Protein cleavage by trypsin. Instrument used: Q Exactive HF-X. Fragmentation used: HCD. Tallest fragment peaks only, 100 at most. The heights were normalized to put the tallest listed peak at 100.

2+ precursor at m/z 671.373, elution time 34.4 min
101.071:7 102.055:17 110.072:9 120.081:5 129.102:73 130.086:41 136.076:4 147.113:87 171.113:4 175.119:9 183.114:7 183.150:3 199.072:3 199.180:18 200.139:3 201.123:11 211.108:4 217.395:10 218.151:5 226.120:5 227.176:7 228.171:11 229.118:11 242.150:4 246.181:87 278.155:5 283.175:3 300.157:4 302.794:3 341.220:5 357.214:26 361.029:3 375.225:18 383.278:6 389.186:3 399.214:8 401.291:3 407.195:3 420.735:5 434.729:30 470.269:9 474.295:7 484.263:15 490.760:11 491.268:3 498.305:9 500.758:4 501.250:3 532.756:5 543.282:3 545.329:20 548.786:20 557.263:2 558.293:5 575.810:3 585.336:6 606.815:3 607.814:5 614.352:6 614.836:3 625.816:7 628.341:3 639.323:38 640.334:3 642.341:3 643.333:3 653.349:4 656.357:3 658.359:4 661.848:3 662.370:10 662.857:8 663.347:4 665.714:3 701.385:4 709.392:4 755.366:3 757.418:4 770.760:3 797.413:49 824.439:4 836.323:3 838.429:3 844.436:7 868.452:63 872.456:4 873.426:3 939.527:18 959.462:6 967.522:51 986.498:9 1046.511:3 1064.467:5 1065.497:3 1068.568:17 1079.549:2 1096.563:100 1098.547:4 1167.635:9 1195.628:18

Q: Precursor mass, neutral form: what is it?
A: 1340.731 Da, obtained as 2 × (m/z − 1.00728).

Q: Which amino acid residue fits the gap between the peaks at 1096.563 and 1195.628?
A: Peak-to-peak difference 99.065; matches valine (V), residue mass 99.068.

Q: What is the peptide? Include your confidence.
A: {"LIRDSPDAVEVK": 0.99}

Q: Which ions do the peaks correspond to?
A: 147.113 (y1) | 246.181 (y2) | 375.225 (y3) | 474.295 (y4) | 545.329 (y5) | 757.418 (y7) | 844.436 (y8) | 959.462 (y9) | 558.293 (y10^2+) | 614.836 (y11^2+) | 227.176 (b2) | 383.278 (b3) | 498.305 (b4) | 585.336 (b5) | 797.413 (b7) | 399.214 (b7^2+) | 868.452 (b8) | 434.729 (b8^2+) | 967.522 (b9) | 484.263 (b9^2+) | 1096.563 (b10) | 548.786 (b10^2+) | 1195.628 (b11) | 129.102 (y1-18) | 130.086 (y1-17) | 228.171 (y2-18) | 357.214 (y3-18) | 642.341 (y6-18) | 643.333 (y6-17) | 1098.547 (y10-17) | 1079.549 (b10-17) | 199.180 (a2) | 939.527 (a9) | 1068.568 (a10) | 1167.635 (a11) | 662.370 (p-18^2+) | 662.857 (p-17^2+) | 171.113 (int(AV)) | 201.123 (int(VE-28)) | 211.108 (int(VE-18)) | 229.118 (int(VE)) | 300.157 (int(AVE)) | 102.055 (imm E)

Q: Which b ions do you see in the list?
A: b2, b3, b4, b5, b7, b8, b9, b10 and b11.

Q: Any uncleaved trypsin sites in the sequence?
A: Missed sites: 1, after R3.

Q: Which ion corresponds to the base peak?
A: m/z: 1096.563 | Ion: b10 | Description: the first 10 residues (LIRDSPDAVE), charge 1+